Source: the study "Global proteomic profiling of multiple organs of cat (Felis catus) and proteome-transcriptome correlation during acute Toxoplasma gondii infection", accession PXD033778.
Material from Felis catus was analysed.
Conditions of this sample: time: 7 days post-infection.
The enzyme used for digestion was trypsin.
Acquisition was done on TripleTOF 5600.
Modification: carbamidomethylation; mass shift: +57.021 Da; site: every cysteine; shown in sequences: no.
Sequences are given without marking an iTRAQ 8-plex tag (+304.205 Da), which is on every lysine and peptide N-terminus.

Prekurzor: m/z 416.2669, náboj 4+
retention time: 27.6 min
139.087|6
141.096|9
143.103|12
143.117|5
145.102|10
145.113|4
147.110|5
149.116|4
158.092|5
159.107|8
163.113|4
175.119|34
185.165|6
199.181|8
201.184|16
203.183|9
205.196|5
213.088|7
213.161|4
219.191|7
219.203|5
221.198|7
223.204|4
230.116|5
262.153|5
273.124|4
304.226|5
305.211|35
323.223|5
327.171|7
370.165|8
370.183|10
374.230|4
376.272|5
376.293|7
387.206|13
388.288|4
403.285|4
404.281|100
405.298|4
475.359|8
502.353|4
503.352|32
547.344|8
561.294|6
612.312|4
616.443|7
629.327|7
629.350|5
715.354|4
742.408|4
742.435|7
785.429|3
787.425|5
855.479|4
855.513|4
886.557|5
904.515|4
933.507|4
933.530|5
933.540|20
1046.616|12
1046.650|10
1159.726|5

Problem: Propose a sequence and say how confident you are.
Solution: VVLIGGKPDR
Conf.: 0.99

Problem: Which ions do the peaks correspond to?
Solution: 404.281 (b1); 305.211 (whole tag); 175.119 (y1); 503.352 (b2); 933.540 (y6); 387.206 (y3); 1046.616 (y7); 370.165 (y3-NH3); 475.359 (a2); 616.443 (b3); 376.293 (a1); 213.088 (int(PD)); 185.165 (int(VL-CO)); 158.092 (y1-NH3); 1159.726 (y8); 273.124 (y2-NH3); 213.161 (int(VL))